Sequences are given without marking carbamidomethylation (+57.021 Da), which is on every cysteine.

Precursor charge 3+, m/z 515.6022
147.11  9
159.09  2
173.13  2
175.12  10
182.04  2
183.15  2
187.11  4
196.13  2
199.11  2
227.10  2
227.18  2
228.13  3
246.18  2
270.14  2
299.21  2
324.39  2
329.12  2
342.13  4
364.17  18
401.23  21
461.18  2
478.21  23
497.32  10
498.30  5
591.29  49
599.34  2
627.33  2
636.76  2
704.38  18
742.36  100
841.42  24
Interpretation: RIMPEDVIINCGK
How sure: 99%
Also possible: none found
Mods: only the fixed ones | Elemental formula: C65H113N19O20S2 | Calculated mass: 1543.7851 Da | Precursor error: -0.2 ppm | Explained intensity: 86% | Cleavages seen: 8 of 12 | Residues whose order the peaks leave open: R1-M3, P4-E5, C11-G12
Peaks accounted for: {"742.36": "b6", "591.29": "y5", "841.42": "b7", "478.21": "y4", "401.23": "b3", "364.17": "y3", "704.38": "y6", "147.11": "y1", "187.11": "y2-NH3", "342.13": "internal PED", "228.13": "internal IN", "461.18": "y4-NH3", "627.33": "b5", "199.11": "internal PE-CO", "599.34": "a5", "227.18": "internal II", "227.10": "internal PE"}

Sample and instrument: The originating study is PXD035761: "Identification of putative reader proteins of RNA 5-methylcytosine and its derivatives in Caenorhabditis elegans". Biological source: Caenorhabditis elegans. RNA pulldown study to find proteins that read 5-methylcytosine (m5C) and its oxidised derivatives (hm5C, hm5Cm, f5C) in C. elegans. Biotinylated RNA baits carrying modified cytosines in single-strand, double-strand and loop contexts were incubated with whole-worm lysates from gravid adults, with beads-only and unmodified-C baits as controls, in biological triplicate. Sample details: material: whole worm lysate, RNA bait pulldown; time: gravid adult; medium: NGM plates with E. coli HB101. Digestion was done with trypsin. Acquisition was done on Q Exactive. Multiply charged fragments may be listed at their singly charged m/z, since the data were charge-deconvoluted.